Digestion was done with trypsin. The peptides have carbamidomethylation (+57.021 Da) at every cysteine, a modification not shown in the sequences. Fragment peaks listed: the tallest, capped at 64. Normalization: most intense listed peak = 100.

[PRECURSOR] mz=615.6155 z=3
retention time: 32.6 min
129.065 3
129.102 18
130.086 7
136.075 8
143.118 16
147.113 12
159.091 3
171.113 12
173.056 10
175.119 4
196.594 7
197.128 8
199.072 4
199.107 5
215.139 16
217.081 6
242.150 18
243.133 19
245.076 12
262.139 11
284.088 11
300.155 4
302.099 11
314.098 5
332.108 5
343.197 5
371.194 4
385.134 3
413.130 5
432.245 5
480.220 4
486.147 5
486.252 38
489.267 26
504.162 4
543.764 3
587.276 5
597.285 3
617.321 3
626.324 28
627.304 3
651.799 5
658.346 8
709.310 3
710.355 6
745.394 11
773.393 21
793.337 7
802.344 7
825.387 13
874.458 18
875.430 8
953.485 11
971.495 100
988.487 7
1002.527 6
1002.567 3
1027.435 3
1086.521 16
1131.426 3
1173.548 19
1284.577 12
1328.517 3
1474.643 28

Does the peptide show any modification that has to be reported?
No reportable modification.

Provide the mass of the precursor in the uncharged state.
The m/z less the proton mass (1.00728), all multiplied by 3, is 1843.825 Da.

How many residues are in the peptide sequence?
18 residues long.

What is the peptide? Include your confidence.
AGLEGDESDPTFHGGIDK
Probability correct: 99%

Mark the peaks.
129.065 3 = b2
129.102 18 = y1-H2O
130.086 7 = y1-NH3
136.075 8 = unassigned
143.118 16 = int. GL-CO
147.113 12 = y1
159.091 3 = unassigned
171.113 12 = int. GL
173.056 10 = int. GD
175.119 4 = unassigned
196.594 7 = unassigned
197.128 8 = unassigned
199.072 4 = int. ES-H2O
199.107 5 = int. PT
215.139 16 = int. LE-CO
217.081 6 = int. ES
242.150 18 = b3
243.133 19 = int. LE
245.076 12 = int. DE
262.139 11 = y2
284.088 11 = int. EGD-H2O
300.155 4 = int. GLE
302.099 11 = int. EGD
314.098 5 = int. DES-H2O
332.108 5 = int. DES
343.197 5 = a4
371.194 4 = b4
385.134 3 = unassigned
413.130 5 = unassigned
432.245 5 = y4
480.220 4 = unassigned
486.147 5 = unassigned
486.252 38 = y9²⁺
489.267 26 = y5
504.162 4 = unassigned
543.764 3 = y10²⁺
587.276 5 = y11²⁺
597.285 3 = unassigned
617.321 3 = unassigned
626.324 28 = y6
627.304 3 = unassigned
651.799 5 = y12²⁺
658.346 8 = unassigned
709.310 3 = y13²⁺
710.355 6 = unassigned
745.394 11 = unassigned
773.393 21 = y7
793.337 7 = y15-H2O²⁺
802.344 7 = y15²⁺
825.387 13 = unassigned
874.458 18 = unassigned
875.430 8 = unassigned
953.485 11 = y9-H2O
971.495 100 = y9
988.487 7 = unassigned
1002.527 6 = unassigned
1002.567 3 = unassigned
1027.435 3 = unassigned
1086.521 16 = y10
1131.426 3 = unassigned
1173.548 19 = y11
1284.577 12 = y12-H2O
1328.517 3 = unassigned
1474.643 28 = y14

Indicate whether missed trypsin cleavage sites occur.
Missed sites: 0.

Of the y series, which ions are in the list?
y1, y2, y4, y5, y6, y7, y9, y10, y11, y12, y13, y14 and y15.

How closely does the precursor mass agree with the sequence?
Calculation gives m/z 615.6148, hence an error of +1.2 ppm.